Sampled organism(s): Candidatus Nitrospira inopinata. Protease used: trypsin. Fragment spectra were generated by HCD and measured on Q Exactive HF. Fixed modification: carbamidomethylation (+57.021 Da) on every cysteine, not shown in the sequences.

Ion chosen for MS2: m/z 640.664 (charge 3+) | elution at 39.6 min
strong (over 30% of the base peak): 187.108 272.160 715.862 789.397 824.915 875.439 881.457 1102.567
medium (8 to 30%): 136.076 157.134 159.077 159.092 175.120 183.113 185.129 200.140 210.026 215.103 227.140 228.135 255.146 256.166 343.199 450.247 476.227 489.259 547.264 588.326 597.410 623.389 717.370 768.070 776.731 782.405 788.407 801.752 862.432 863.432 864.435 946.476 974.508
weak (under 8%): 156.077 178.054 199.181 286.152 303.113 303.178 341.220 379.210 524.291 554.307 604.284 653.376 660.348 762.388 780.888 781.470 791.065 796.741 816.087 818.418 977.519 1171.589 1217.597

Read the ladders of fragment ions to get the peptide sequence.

Precursor at m/z 640.664 and 3+, hence neutral mass 1918.970 Da.

From a start of water plus a proton (19.018), the y ions read from the C-terminal end:
y1 175.120: +156.102 = R
y2 303.178: +128.058 = Q
y3 489.259: +186.081 = W
y4 588.326: +99.067 = V
y5 717.370: +129.044 = E
y6 788.407: +71.037 = A
y7 875.439: +87.032 = S
y8 974.508: +99.069 = V
y9 1102.567: +128.059 = Q
y10 1217.597: +115.030 = D
Step from the final y ion to the whole peptide (MH+): 702.38 = residues left unassigned

b ions: N-terminus first, starting mass one proton (1.007):
b2 159.077: +158.070 = a gap that fits A + S, or G + T (order open)
b3 272.160: +113.083 = L/I
b4 343.199: +71.039 = A
b? 818.418: +475.219 = residues left unassigned
b? 946.476: +128.058 = Q

Across the two ladders, b 343.199 to the complement of y 1217.597: 360.19 = residues left unassigned

From these steps alone: <158.070>LA<360.19>DQVSAEVWQR. Leu and Ile weigh the same, so both are written L.

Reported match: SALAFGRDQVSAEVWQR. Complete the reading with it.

The gap of 158.070 is SA, calculated 158.069.
The gap of 360.19 is FGR, calculated 360.191.
Peptide mass: 1918.965 Da (calculated).

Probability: 0.99
Interpreted peaks: internal AL-28 = 157.134, b2 = 159.077, imm(W) = 159.092, y1 = 175.120, internal AL = 185.129, internal VS = 187.108, internal QV-28 = 200.140, internal QV = 228.135, internal ALA = 256.166, b3 = 272.160, y2-17 = 286.152, y2 = 303.178, b4 = 343.199, internal FGRD = 476.227, y3 = 489.259, y4 = 588.326, y12^2+ = 715.862, y5 = 717.370, y13-17^2+ = 780.888, y6 = 788.407, y13^2+ = 789.397, b8 = 818.418, y14^2+ = 824.915, b16-18^2+ = 864.435, y7 = 875.439, y15^2+ = 881.457, b9 = 946.476, y8 = 974.508, y9 = 1102.567, y10 = 1217.597